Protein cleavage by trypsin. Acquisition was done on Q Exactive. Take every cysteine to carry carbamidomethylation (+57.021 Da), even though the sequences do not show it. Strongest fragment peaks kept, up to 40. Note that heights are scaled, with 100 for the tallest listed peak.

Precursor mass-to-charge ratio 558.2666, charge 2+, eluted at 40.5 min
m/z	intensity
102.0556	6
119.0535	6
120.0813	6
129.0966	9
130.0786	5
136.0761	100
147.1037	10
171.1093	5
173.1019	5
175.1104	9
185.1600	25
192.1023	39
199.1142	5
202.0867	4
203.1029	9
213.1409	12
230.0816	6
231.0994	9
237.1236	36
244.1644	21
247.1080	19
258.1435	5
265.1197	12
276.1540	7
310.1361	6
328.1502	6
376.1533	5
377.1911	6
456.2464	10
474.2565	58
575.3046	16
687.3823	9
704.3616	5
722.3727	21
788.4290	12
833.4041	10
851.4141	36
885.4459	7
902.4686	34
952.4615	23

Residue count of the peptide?
9 residues.

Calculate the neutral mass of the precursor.
The calculation (m/z − 1.00728) × 2 returns 1114.519 Da.

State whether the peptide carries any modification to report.
No reportable modification.

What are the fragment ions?
102.0556: immonium E, 120.0813: immonium F, 136.0761: immonium Y, 203.1029: int. TE-CO, 231.0994: int. TE, 237.1236: a2, 247.1080: b2-H2O, 258.1435: y2-H2O, 265.1197: b2, 276.1540: y2, 328.1502: int. PTE, 376.1533: b3-H2O, 456.2464: y4-H2O, 474.2565: y4, 575.3046: y5, 704.3616: y6-H2O, 722.3727: y6, 833.4041: y7-H2O, 851.4141: y7, 952.4615: y8

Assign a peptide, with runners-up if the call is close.
YTEFTPTEK [very strong, 99%]

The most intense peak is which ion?
Assignment for m/z 136.0761: immonium Y, i.e. the immonium ion of tyrosine.